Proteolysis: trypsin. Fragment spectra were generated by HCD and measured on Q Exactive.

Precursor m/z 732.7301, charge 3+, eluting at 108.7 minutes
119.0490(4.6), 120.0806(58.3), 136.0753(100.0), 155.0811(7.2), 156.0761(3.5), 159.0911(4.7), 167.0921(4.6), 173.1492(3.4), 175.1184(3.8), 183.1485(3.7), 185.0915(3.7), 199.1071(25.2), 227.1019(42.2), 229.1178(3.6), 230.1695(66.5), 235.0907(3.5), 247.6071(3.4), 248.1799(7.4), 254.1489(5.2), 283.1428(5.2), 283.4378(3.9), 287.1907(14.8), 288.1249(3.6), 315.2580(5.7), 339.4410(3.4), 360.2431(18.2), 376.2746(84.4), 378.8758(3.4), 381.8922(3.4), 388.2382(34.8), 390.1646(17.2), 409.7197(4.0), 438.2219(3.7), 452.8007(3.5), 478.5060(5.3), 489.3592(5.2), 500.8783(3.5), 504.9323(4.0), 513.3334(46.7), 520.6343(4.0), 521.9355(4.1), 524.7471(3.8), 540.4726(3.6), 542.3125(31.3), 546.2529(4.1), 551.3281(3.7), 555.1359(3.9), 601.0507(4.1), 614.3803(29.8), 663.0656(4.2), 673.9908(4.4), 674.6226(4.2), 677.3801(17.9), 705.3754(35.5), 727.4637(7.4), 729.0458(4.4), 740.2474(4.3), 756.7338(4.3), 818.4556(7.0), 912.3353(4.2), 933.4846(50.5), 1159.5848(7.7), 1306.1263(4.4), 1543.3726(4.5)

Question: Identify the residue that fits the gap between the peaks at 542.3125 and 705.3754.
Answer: A residue mass of 163.0633, that of tyrosine (Y), matches the observed gap of 163.0629.

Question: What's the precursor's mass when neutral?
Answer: Mass (neutral) 2195.168 Da, computed as (m/z − 1.00728) × 3.

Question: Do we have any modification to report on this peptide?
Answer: Yes, it bears a TMT 6/10/11-plex tag on the N-terminus and a TMT 6/10/11-plex tag on K15.

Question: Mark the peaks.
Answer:
120.0806  immonium F
136.0753  immonium Y
155.0811  int(PG)
199.1071  int(TP)
227.1019  int(PE)
229.1178  int(LD)
230.1695  whole tag
287.1907  b1
360.2431  a2
376.2746  y1
388.2382  b2
390.1646  int(PEY)
513.3334  y2
542.3125  b4
546.2529  int(PGYLD)
614.3803  y3
677.3801  a5
705.3754  b5
727.4637  y4
818.4556  b6
933.4846  b7
1159.5848  b9

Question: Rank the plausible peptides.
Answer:
- [TMT6plex]-GTPGYLDPEYFLTHK[TMT6plex] - high

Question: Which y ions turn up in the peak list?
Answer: y1, y2, y3 and y4.

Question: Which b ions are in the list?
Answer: b1, b2, b4, b5, b6, b7 and b9.

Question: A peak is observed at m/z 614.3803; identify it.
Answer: Assignment for m/z 614.3803: y3, i.e. the last 3 residues (THK), charge 1+.